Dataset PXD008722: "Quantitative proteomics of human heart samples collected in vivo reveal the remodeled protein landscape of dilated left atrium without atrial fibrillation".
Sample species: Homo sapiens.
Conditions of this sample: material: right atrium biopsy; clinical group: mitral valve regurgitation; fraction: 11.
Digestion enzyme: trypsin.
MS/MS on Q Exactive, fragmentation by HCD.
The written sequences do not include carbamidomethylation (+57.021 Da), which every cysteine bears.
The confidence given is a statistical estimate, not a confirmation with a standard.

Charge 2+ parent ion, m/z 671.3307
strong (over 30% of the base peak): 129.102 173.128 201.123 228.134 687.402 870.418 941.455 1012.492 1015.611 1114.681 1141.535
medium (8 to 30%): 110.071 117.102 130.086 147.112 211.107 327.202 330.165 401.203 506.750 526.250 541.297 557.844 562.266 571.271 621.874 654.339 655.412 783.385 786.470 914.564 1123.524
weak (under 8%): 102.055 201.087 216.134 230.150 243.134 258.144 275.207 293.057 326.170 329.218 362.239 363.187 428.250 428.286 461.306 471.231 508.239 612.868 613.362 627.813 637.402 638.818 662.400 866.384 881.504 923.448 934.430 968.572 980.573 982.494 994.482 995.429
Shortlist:
#1 SLEAASEKYSEK (99%)
Mods: none; Molecular formula: C57H92N14O23; Precursor error: +0.6 ppm; Intensity explained: 59%; Source protein: Tropomyosin alpha-4 chain (TPM4, P67936); Protein positions: 170-181; Observed mass: 1340.647 Da; Order taken from the database: S10-E11
Peaks accounted for:
102.055,E immonium
129.102,y1-H2O
130.086,y1-NH3
147.112,y1
173.128,a2
201.087,int EA
201.123,b2
243.134,int LE
258.144,y2-H2O
330.165,b3
363.187,y3
401.203,b4
471.231,y8++
506.750,y9++
508.239,y4-H2O
526.250,y4
562.266,y10-H2O++
571.271,y10++
627.813,y11++
654.339,y5
783.385,y6
870.418,y7
923.448,y8-H2O
941.455,y8
994.482,y9-H2O
1012.492,y9
1123.524,y10-H2O
1141.535,y10